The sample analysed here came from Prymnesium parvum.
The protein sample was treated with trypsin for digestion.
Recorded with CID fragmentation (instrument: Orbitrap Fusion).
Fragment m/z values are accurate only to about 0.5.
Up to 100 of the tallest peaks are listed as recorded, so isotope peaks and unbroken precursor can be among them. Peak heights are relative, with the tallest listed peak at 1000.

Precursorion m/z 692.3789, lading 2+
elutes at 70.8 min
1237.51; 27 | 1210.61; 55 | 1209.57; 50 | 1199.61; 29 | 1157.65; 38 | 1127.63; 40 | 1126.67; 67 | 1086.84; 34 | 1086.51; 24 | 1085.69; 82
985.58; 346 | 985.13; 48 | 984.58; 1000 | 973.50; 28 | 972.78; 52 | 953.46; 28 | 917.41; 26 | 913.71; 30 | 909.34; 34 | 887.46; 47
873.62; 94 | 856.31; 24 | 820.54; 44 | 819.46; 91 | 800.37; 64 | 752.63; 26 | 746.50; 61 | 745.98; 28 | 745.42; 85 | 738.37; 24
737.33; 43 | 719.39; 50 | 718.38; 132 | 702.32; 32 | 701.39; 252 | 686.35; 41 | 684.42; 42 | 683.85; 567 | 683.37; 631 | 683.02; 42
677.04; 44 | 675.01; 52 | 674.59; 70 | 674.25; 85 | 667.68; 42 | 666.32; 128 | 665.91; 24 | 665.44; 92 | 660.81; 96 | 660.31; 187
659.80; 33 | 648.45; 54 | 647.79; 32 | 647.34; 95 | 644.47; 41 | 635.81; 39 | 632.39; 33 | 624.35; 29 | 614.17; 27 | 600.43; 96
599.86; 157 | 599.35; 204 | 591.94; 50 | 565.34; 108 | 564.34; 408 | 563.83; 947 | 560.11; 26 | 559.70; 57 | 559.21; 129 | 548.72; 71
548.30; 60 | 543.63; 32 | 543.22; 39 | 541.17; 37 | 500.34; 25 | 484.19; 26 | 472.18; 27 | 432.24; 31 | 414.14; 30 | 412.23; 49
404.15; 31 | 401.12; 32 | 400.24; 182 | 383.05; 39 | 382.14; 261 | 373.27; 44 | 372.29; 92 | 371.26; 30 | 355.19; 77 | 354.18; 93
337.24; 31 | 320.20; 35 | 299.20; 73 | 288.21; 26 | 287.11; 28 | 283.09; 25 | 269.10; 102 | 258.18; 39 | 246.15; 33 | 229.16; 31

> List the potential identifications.
IAGGTPSVGGDALLR - secure, 99%

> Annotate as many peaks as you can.
288.21 y2, 644.47 y6, 701.39 y7, 887.46 y9, 984.58 y10, 1085.69 y11, 1199.61 y13, 299.20 b4, 400.24 b5, 1209.57 b14, 382.14 b5-H2O, 665.44 b8-H2O, 372.29 a5, 683.85 precursor-H2O++, 383.05 b5-H2O 13C, 401.12 b5 13C, 702.32 y7 13C, 1086.51 y11 13C